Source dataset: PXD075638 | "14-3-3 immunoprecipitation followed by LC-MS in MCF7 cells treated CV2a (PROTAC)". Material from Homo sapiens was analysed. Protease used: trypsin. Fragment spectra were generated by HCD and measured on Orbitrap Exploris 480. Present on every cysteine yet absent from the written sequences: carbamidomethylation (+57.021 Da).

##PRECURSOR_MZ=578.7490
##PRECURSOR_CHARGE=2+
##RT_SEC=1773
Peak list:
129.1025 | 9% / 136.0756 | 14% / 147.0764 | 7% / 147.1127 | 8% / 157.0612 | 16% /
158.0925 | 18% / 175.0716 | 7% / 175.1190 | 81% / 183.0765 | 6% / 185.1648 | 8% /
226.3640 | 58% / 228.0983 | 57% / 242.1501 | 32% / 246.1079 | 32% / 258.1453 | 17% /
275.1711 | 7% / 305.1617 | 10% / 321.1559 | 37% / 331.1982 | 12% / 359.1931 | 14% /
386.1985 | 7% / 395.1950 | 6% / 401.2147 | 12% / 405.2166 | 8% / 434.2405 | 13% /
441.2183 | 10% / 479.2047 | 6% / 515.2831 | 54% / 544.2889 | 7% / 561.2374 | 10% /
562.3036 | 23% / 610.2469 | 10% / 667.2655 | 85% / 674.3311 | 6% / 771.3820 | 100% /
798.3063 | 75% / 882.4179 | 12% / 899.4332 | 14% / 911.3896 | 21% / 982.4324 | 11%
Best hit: SSALMGMCGSR 99%
Modifications: only the fixed ones | Formula: C43H77N15O16S3 | Calculated mass: 1155.4835 Da | Matched intensity: 48% | Source protein: Protein ITPRID2 (ITPRID2, P28290) | Position in protein: 1044-1054 | Organism: Homo sapiens
What each peak is: 147.08: a2, 157.06: b2-18, 158.09: y1-17, 175.07: b2, 175.12: y1, 228.10: b3-18, 246.11: b3, 331.20: a4, 359.19: b4, 479.20: y4, 610.25: y5, 667.27: y6, 798.31: y7, 911.39: y8, 982.43: y9